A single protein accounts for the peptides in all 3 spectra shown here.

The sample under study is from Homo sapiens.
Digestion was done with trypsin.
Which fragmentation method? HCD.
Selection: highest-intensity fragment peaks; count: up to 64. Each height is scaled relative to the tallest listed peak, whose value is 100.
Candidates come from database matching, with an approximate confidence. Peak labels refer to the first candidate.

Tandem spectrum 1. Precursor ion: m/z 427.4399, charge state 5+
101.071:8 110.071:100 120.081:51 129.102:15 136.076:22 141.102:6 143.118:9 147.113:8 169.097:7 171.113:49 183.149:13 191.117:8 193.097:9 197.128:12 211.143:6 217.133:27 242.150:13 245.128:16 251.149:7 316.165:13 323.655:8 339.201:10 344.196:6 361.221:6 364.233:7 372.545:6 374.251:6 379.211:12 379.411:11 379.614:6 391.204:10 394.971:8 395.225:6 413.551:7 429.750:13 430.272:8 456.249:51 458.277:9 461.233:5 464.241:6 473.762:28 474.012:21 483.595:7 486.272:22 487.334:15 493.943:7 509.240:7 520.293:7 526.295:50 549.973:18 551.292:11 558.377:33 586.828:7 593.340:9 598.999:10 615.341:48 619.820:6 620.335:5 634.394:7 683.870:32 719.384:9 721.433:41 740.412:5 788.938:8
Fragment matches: 147.113 [y1], 374.251 [y3], 487.334 [y4], 558.377 [y5], 721.433 [y6], 361.221 [y6++], 429.750 [y7++], 372.545 [y10+++], 586.828 [y11++], 615.341 [y12++], 683.870 [y13++], 456.249 [y13+++], 740.412 [y14++], 493.943 [y14+++], 788.938 [y15++], 526.295 [y15+++], 549.973 [y16+++], 598.999 [y17+++], 379.211 [y18^5], 171.113 [b2], 242.150 [b3], 339.201 [b4], 486.272 [b5], 129.102 [y1-H2O], 143.118 [a2], 458.277 [a5], 141.102 [internal AP-CO], 169.097 [internal AP], 183.149 [internal PL-CO], 211.143 [internal PL], 217.133 [internal PF-CO], 245.128 [internal PF], 251.149 [internal LH], 316.165 [internal APF], 110.071 [imm H], 120.081 [imm F], 136.076 [imm Y], 379.411 [y18^5 isotope], 379.614 [y18^5 2nd isotope]
Proposed sequence: LGAPFAPLHGGGSLHYALARK (99%)

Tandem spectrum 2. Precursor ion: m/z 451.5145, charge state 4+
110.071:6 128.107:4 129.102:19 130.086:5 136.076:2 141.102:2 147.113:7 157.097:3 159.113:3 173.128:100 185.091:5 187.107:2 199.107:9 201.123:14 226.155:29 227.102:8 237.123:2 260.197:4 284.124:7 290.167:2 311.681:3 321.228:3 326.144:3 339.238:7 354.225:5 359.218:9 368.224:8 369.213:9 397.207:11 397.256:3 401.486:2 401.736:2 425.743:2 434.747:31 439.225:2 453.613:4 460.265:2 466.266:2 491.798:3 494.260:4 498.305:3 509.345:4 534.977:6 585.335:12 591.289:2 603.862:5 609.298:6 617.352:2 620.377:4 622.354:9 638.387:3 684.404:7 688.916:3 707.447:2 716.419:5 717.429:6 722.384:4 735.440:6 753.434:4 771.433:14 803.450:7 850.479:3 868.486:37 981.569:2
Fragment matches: 147.113 [y1], 260.197 [y2], 397.256 [y3], 498.305 [y4], 585.335 [y5], 684.404 [y6], 771.433 [y7], 868.486 [y8], 434.747 [y8++], 290.167 [y8+++], 981.569 [y9], 603.862 [y11++], 688.916 [y13++], 753.434 [y14++], 534.977 [y15+++], 401.486 [y15++++], 201.123 [b2], 129.102 [y1-H2O], 130.086 [y1-NH3], 850.479 [y8-H2O], 425.743 [y8-H2O++], 173.128 [a2], 157.097 [internal PS-CO], 159.113 [internal SV-CO], 185.091 [internal PS], 187.107 [internal SV], 199.107 [internal PE-CO], 226.155 [internal PK], 227.102 [internal PE], 284.124 [internal PEG], 326.144 [internal STH], 339.238 [internal LPK], 397.207 [internal LPEG], 494.260 [internal PEGLP], 609.298 [internal PSVSTH], 622.354 [internal PEGLPK], 110.071 [imm H], 401.736 [y15++++ isotope]
Proposed sequence: SLPEGLPKIPSVSTHIK (99%)

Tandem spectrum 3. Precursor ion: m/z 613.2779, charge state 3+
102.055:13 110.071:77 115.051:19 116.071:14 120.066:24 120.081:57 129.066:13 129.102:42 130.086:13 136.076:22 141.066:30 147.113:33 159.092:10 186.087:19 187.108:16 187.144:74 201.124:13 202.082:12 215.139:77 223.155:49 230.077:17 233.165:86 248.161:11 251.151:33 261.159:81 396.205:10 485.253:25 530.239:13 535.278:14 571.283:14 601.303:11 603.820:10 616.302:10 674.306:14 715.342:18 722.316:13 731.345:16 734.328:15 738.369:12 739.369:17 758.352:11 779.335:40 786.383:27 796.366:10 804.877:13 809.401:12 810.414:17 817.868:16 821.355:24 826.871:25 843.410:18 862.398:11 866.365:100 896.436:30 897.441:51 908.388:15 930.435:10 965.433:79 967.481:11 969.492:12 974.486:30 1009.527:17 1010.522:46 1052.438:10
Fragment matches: 120.066 [y1], 530.239 [y4], 734.328 [y6], 821.355 [y7], 908.388 [y8], 1052.438 [y10], 826.871 [y17++], 862.398 [y18++], 115.051 [b2], 186.087 [b3], 715.342 [b9], 786.383 [b10], 843.410 [b11], 930.435 [b12], 102.055 [y1-H2O], 817.868 [y17-H2O++], 110.071 [imm H], 120.081 [imm F], 159.092 [imm W]
Proposed sequence: GGAGGTRSAAGSSSGFHSWT (99%)

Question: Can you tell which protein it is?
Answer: Neurofilament heavy polypeptide (NEFH, P12036).

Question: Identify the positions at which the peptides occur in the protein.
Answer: LGAPFAPLHGGGSLHYALARK (11-31), GGAGGTRSAAGSSSGFHSWT (32-51), SLPEGLPKIPSVSTHIK (421-437).

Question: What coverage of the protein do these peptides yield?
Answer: They cover 58 of 1020 residues (6%).